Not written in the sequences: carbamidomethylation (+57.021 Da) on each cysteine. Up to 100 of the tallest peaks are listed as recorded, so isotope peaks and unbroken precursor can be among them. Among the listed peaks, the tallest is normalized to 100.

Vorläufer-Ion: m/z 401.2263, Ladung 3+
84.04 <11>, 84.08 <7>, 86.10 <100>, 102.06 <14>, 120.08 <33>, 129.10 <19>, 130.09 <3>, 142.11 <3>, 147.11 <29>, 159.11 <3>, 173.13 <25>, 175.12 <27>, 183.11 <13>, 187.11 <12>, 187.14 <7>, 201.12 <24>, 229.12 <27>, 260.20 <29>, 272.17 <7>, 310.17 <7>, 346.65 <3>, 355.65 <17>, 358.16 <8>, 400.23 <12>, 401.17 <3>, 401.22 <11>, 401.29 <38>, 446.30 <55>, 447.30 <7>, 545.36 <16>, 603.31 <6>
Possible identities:
#1 EVVEEAVSVIK (0.99)
Share of listed intensity explained: 64% | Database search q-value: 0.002 | Protein match: Energy-dependent translational throttle protein EttA (ettA, Q88Q24) | Position in protein: 88-98 | Protein's organism: Pseudomonas putida | Neutral mass: 1200.657 Da
Peaks accounted for: 84.04 is imm E-H2O | 84.08 is imm K-NH3 | 86.10 is imm L/I | 102.06 is a1 | 129.10 is y1-H2O | 130.09 is y1-NH3 | 147.11 is y1 | 159.11 is internal VS-CO | 187.11 is internal VS | 201.12 is a2 | 229.12 is b2 | 260.20 is y2 | 310.17 is b3-H2O | 358.16 is internal VEE | 446.30 is y4 | 447.30 is y4 13C | 545.36 is y5

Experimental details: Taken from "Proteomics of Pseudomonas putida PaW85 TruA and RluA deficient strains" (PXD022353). The biological source of the sample is Pseudomonas putida KT2440. Experimental condition: strain: PaW85 (KT2440 isogenic); material: whole cells; genotype: wild type; medium: M9 glucose + casamino acids; time: mid-log phase. Protein digestion was performed with trypsin. Measured on LTQ Orbitrap XL.